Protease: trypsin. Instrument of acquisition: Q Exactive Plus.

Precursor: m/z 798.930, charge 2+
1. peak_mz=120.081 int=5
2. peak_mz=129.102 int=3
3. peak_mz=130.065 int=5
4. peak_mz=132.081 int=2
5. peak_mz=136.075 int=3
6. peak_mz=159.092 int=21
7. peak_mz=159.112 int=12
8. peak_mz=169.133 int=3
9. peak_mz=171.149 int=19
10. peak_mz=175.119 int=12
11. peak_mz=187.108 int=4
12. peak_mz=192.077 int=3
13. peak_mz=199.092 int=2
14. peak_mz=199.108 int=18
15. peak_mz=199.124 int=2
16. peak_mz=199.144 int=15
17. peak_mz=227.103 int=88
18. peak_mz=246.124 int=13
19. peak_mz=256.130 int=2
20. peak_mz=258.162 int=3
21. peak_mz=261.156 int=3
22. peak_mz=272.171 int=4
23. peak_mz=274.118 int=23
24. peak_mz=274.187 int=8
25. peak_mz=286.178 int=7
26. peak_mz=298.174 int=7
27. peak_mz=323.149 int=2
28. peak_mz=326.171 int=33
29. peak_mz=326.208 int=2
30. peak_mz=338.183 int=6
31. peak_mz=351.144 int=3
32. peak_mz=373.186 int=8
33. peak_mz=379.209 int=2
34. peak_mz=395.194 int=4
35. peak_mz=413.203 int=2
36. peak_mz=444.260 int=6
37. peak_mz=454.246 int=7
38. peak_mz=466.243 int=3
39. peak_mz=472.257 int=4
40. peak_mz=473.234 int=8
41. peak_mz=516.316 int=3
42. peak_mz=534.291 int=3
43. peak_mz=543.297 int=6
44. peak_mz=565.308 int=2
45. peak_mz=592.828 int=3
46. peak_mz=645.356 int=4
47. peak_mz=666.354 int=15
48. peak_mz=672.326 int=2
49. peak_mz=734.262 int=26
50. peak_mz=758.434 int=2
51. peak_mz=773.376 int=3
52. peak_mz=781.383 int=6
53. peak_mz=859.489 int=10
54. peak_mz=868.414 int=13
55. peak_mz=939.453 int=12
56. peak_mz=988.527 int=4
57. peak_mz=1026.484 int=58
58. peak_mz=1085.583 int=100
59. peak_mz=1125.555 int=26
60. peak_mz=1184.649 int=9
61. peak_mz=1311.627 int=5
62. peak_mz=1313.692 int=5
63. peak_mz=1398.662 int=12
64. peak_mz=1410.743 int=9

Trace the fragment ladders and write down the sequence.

The 2+ precursor at m/z 798.930 corresponds to a neutral mass of 1595.845 Da.

Reading the y ions from the C-terminus, with water plus a proton (19.018) as the start:
y1 175.119: +156.101 = R
y2 274.187: +99.068 = V
y4 516.316: +242.129 = perhaps E + L/I, or K + N (order unknown)
y5 645.356: +129.040 = E
y6 758.434: +113.078 = L/I
y7 859.489: +101.055 = T
y8 988.527: +129.038 = E
y9 1085.583: +97.056 = P
y10 1184.649: +99.066 = V
y11 1313.692: +129.043 = E
y12 1410.743: +97.051 = P
Intact peptide (MH+) less the final y ion: 186.11 = perhaps S + V (order unknown)

b series, read from the N-terminus, beginning at a proton (1.007):
b2 187.108: +186.101 = perhaps S + V (order unknown)
b4 413.203: +226.095 = perhaps E + P (order unknown)

What the steps support is <186.101>PEVPETLE<242.129>VR; they leave the rest open. L stands for leucine or isoleucine, which have the same mass.

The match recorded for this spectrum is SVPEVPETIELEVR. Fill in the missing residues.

SV accounts for the 186.101 gap (calc. 186.100).
LE accounts for the 242.129 gap (calc. 242.127).
Total: 1595.841 Da calculated, 1595.845 Da from the precursor.

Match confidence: confident, 99%
Explained peaks:
mz,ion
175.119,y1
274.187,y2
516.316,y4
645.356,y5
758.434,y6
859.489,y7
988.527,y8
1085.583,y9
543.297,y9^2
1184.649,y10
592.828,y10^2
1313.692,y11
1410.743,y12
187.108,b2
413.203,b4
534.291,y9-H2O^2
395.194,b4-H2O
159.112,a2
326.171,int(VPE)